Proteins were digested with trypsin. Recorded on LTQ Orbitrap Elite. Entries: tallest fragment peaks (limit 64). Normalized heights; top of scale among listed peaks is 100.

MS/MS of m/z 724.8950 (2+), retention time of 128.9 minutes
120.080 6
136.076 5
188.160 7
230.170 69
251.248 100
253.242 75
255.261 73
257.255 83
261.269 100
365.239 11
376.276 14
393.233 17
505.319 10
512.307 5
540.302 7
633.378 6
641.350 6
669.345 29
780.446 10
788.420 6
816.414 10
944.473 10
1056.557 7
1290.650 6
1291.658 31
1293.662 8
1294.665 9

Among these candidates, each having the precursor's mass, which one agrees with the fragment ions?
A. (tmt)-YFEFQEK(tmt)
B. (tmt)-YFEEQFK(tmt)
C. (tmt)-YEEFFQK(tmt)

Answer: A
Looking at matched b and y ions, we get 10 for A, 6 for B and 3 for C.

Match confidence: 99%
Fragment matches: 120.080 = imm F; 136.076 = imm Y; 230.170 = cleaved tag; 365.239 = a1; 376.276 = y1; 393.233 = b1; 505.319 = y2; 512.307 = a2; 540.302 = b2; 633.378 = y3; 641.350 = a3; 669.345 = b3; 780.446 = y4; 788.420 = a4; 816.414 = b4; 944.473 = b5; 1056.557 = y6